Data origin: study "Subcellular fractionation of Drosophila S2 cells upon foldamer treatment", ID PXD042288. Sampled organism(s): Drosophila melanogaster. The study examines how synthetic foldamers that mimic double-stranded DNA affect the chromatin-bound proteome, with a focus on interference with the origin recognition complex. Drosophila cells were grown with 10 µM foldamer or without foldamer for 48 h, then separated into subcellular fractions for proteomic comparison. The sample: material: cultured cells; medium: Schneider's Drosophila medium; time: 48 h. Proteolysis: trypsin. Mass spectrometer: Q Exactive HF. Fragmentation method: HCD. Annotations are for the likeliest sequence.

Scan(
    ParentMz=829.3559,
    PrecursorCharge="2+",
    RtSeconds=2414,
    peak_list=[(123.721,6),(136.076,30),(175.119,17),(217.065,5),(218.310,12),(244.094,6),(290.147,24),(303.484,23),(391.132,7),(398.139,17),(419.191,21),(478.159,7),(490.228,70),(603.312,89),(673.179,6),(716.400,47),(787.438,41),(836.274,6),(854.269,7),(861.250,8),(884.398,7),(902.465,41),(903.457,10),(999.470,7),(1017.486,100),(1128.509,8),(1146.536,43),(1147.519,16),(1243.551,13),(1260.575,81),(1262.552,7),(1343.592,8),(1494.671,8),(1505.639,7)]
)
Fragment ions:
mz,ion
136.076,Y immonium
175.119,y1
244.094,int(NE)
290.147,y2
391.132,int(M(ox)NE)
398.139,b3
419.191,y3
478.159,int(SM(ox)NE)
490.228,y4
603.312,y5
716.400,y6
787.438,y7
902.465,y8
999.470,y9-H2O
1017.486,y9
1128.509,y10-H2O
1146.536,y10
1243.551,y11-NH3
1260.575,y11
Assignment: YSM(ox)NEDDAILAEDR
Posterior probability: 99%
Mods: oxidation on M3 | Theoretical neutral mass: 1656.6937 Da | Mass error: +2.1 ppm | Explained intensity: 83% | Source protein: Adenosine kinase (Adk2, Q86NZ5) | Organism: Drosophila melanogaster | Order not shown by the fragments: Y1-M3